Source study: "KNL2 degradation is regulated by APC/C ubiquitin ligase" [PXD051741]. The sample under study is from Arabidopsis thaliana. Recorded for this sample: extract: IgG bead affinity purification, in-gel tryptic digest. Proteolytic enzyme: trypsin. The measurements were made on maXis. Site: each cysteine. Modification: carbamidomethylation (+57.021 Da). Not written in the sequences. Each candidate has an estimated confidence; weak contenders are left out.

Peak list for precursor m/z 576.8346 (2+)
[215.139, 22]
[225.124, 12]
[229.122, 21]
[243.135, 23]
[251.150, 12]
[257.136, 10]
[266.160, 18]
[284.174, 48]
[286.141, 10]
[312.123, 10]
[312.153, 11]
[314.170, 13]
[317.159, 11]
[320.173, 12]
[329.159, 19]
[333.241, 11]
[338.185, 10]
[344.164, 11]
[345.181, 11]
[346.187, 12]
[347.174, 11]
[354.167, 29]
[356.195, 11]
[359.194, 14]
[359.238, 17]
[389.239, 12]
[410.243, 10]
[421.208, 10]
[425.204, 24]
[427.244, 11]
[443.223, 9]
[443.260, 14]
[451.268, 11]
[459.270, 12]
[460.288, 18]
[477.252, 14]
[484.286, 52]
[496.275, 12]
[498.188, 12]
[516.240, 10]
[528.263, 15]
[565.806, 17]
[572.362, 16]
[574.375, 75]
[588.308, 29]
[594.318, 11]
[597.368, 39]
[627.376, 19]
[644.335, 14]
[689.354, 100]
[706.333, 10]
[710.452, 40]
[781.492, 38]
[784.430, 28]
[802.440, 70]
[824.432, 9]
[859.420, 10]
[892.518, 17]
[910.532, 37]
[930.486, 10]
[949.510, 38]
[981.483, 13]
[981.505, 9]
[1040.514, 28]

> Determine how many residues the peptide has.
Its length is 10 residues.

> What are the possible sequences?
1. ELEAILSIHK - very high, 99%

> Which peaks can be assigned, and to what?
284.174 y2, 484.286 y4, 597.368 y5, 710.452 y6, 781.492 y7, 910.532 y8, 243.135 b2, 266.160 y2-18, 892.518 y8-18, 225.124 b2-18, 354.167 b3-18, 425.204 b4-18, 215.139 a2, 314.170 int(LEA), 451.268 int(LSIH)

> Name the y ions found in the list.
y2, y4, y5, y6, y7 and y8.

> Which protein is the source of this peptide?
Nuclear pore complex protein NUP93A (NUP93A, O22224), residues 755 to 764 (other genes whose proteins hold it: 5).

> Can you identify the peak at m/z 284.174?
What appears at m/z 284.174 is y2, namely the last 2 residues (HK), charge 1+.